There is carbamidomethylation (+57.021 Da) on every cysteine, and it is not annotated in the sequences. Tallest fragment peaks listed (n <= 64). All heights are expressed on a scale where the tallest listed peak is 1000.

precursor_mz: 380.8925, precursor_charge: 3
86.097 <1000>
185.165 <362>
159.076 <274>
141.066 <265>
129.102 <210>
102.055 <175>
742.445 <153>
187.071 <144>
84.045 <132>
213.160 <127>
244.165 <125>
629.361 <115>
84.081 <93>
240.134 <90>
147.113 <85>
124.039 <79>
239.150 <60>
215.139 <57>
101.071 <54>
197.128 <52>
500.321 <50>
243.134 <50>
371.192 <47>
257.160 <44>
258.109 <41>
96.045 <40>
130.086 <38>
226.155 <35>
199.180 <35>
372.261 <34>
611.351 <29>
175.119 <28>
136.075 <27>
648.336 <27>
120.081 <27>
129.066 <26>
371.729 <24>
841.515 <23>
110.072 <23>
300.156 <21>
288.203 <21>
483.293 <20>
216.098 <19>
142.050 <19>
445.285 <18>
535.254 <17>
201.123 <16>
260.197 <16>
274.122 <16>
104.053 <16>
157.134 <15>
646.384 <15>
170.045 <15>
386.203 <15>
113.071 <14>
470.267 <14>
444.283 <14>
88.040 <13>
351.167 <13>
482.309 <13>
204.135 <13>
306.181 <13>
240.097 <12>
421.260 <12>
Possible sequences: {"GEIVLEQKPK": "99%"}
Chemical formula: C51H89N13O16 | Theoretical neutral mass: 1139.6550 Da | Intensity explained: 77% | Bond coverage: 8 of 9 | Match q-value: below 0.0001 | Neutral mass: 1139.656 Da | Order taken from the database: G1-E2
Annotation:
y1 147.113
y2 244.165
y3 372.261
y4 500.321
y5 629.361
y6 742.445
y6++ 371.729
y7 841.515
y7++ 421.260
b2 187.071
b3 300.156
y1-H2O 129.102
y1-NH3 130.086
y2-H2O 226.155
y4-H2O 482.309
y4-NH3 483.293
y5-H2O 611.351
y5-H2O++ 306.181
a2 159.076
IV-CO internal 185.165
IV internal 213.160
EI-CO internal 215.139
EQ-H2O internal 240.097
EI internal 243.134
QK internal 257.160
EQ internal 258.109
LEQ internal 371.192
EQK internal 386.203
immonium E-H2O 84.045
immonium K-NH3 84.081
immonium L/I 86.097
immonium Q 101.071
immonium E 102.055

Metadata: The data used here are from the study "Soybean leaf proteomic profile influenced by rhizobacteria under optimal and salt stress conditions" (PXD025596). The analysed material came from Glycine max. Experimental condition: material: leaf; setting: growth chamber, vermiculite; time: 28 days after planting. The peptides come from proteins digested with trypsin. Measured on Q Exactive HF.